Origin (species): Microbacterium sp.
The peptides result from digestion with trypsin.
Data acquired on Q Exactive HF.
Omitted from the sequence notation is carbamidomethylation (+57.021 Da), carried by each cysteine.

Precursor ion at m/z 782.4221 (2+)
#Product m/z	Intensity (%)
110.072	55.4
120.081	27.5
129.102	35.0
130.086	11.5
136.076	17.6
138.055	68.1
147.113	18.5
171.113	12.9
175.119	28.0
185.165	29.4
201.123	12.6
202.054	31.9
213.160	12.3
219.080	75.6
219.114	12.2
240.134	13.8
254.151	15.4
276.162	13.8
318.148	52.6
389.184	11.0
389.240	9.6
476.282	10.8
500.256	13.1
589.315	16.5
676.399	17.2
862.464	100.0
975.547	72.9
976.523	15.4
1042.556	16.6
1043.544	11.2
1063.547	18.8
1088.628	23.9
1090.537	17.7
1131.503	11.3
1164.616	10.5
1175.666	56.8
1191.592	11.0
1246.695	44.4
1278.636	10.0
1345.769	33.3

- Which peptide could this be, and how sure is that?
  #1 AM(+15.99)VASLLGETVSTLR (99%)

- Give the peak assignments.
  y1 (175.119), y4 (476.282), y6 (676.399), y8 (862.464), y9 (975.547), y10 (1088.628), y11 (1175.666), y12 (1246.695), y13 (1345.769), b2 (219.080), b3 (318.148), b4 (389.184), b3-CH4SO (254.151), internal VA (171.113), internal SL (201.123)

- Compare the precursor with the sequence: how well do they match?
  The calculated m/z comes out at 782.4242, for an error of -2.6 ppm.

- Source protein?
  UDP-N-acetylglucosamine 1-carboxyvinyltransferase (murA, A0ACD4B1I0, Microbacterium maritypicum), residues 45 to 59.

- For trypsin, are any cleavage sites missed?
  Count: 0.